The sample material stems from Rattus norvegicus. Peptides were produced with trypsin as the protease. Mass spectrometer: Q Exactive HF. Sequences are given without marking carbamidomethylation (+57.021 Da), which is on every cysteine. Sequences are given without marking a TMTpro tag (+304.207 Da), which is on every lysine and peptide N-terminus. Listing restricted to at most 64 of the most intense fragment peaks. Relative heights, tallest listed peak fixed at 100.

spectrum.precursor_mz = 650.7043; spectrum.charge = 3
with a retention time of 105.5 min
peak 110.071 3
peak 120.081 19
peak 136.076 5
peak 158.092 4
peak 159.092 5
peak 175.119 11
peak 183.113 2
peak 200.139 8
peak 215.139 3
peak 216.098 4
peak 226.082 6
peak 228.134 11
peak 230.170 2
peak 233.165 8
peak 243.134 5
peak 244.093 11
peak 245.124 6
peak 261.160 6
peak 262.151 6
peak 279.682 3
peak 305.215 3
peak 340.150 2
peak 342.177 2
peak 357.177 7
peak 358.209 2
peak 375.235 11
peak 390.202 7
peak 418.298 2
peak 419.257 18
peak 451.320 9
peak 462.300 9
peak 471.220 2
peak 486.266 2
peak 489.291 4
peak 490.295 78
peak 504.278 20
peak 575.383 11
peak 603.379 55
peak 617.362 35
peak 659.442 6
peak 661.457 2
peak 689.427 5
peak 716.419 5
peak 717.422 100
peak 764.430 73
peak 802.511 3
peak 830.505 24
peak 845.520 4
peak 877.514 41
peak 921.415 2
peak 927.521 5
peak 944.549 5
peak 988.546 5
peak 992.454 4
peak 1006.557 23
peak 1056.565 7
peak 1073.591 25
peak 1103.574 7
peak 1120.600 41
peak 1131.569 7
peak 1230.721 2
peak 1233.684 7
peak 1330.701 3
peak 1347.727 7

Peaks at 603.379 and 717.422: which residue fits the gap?
The gap equals 114.043 and corresponds to asparagine (N), which has a residue mass of 114.043.

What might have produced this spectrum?
NAININELFIEISR, 0.99

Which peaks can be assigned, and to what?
[(175.12, "y1"), (262.15, "y2"), (375.24, "y3"), (504.28, "y4"), (617.36, "y5"), (764.43, "y6"), (877.51, "y7"), (1006.56, "y8"), (1120.60, "y9"), (1233.68, "y10"), (1347.73, "y11"), (419.26, "b1"), (490.30, "b2"), (603.38, "b3"), (717.42, "b4"), (830.51, "b5"), (944.55, "b6"), (1073.59, "b7"), (158.09, "y1-NH3"), (245.12, "y2-NH3"), (358.21, "y3-NH3"), (486.27, "y4-H2O"), (988.55, "y8-H2O"), (1103.57, "y9-NH3"), (1330.70, "y11-NH3"), (927.52, "b6-NH3"), (1056.57, "b7-NH3"), (462.30, "a2"), (575.38, "a3"), (689.43, "a4"), (802.51, "a5"), (200.14, "int IN-CO"), (215.14, "int EL-CO"), (216.10, "int NE-CO"), (226.08, "int NE-H2O"), (228.13, "int IN"), (233.17, "int LF-CO"), (243.13, "int EL"), (244.09, "int NE"), (261.16, "int LF"), (342.18, "int NIN"), (357.18, "int INE"), (390.20, "int ELF"), (471.22, "int NINE"), (120.08, "imm(F)"), (305.22, "cleaved tag")]

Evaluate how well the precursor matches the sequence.
Error in ppm: +0.2 (calculated m/z 650.7042).